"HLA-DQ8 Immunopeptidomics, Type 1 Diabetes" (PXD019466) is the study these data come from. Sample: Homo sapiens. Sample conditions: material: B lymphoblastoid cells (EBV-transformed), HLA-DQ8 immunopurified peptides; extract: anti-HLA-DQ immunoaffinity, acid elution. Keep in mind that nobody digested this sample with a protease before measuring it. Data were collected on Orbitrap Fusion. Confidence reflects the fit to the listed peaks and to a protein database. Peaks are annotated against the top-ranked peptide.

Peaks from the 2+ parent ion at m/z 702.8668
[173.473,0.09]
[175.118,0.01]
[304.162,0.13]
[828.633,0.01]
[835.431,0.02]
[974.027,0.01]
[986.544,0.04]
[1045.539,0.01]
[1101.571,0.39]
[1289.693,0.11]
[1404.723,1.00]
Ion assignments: y1 +R at 175.118; y2 +E at 304.162; y7 at 835.431; y11 at 1289.693; b9 at 986.544; b10 +D at 1101.571; y9-NH3 at 1045.539; precursor at 1404.723
Match: DNIARFIVGDER - 90%
Modified residues: none; Precursor mass error: +2.4 ppm; Matched intensity: 94%; Protein match: Bone morphogenetic protein receptor type-2 (BMPR2, Q13873); Position in protein: 255-266; Species: Homo sapiens; Observed mass: 1403.719 Da